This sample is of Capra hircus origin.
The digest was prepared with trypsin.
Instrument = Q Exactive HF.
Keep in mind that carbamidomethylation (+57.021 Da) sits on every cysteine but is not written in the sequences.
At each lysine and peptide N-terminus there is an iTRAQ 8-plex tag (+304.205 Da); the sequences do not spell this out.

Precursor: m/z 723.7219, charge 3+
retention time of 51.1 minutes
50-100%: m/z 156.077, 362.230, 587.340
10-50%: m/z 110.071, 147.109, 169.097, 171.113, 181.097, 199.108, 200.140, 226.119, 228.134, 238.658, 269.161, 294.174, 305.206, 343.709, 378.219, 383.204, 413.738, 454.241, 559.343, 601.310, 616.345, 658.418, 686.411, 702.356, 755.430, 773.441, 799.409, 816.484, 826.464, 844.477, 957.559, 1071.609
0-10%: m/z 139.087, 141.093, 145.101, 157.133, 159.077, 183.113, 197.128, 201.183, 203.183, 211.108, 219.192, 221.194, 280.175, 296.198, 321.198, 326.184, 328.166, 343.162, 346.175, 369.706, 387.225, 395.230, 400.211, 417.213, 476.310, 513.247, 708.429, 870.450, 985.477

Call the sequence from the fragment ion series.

A precursor at m/z 723.7219 with charge 3+ means a neutral mass of 2168.144 Da.

With water plus a proton (19.018) as the starting point, the y ladder from the C-terminus reads:
y1 156.077: +137.059 = H
y2 269.161: +113.084 = L/I
y3 326.184: +57.023 = G
y4 383.204: +57.020 = G
y5 454.241: +71.037 = A
y6 601.310: +147.069 = F
y7 702.356: +101.046 = T
y8 799.409: +97.053 = P
y9 870.450: +71.041 = A
y10 985.477: +115.027 = D
Step from the final y ion to the whole peptide (MH+): 1183.67 = an unassigned stretch

b fragments, read from the N-terminus, starting with one proton (1.007):
b1 362.230: +361.223 = G with the terminal +304.21
b3 587.340: +225.110 = a mass that would fit P + Q
b4 686.411: +99.071 = V
b5 773.441: +87.030 = S
b6 844.477: +71.036 = A
b7 957.559: +113.082 = L/I
b8 1071.609: +114.050 = N

The complement of y 985.477 lies 113.07 from b 1071.609: L/I

Together the steps give G(225.110 Da)VSALNLDAPTFAGGLH, with each open stretch written as its mass. Read L as L or I.

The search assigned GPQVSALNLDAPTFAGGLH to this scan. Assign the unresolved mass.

225.110 = PQ (calculated 225.111)
The peptide's calculated mass is 2168.153 Da.

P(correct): 99%
Fragment matches:
ion	m/z
y_1	156.08
b_3	587.34
b_1	362.23
b_6	844.48
y_4	383.20
b_5-H2O	755.43
Imm-H	110.07
b_4	686.41
internal QV	228.13
y_8	799.41
y_5	454.24
b_5	773.44
internal QV-CO	200.14
a_4	658.42
internal PQ	226.12
b_6-H2O	826.46
y_6	601.31
internal PT-H2O	181.10
b_7	957.56
internal PT	199.11
internal GL	171.11
a_3	559.34
y_7	702.36
y_2	269.16
internal AP	169.10
b_8	1071.61
a_6	816.48
y_3	326.18
internal PTF-H2O	328.17
internal PTF	346.18
y_9	870.45
internal APTF	417.21
internal NLD	343.16
y_10	985.48
y_8++	400.21
internal SA	159.08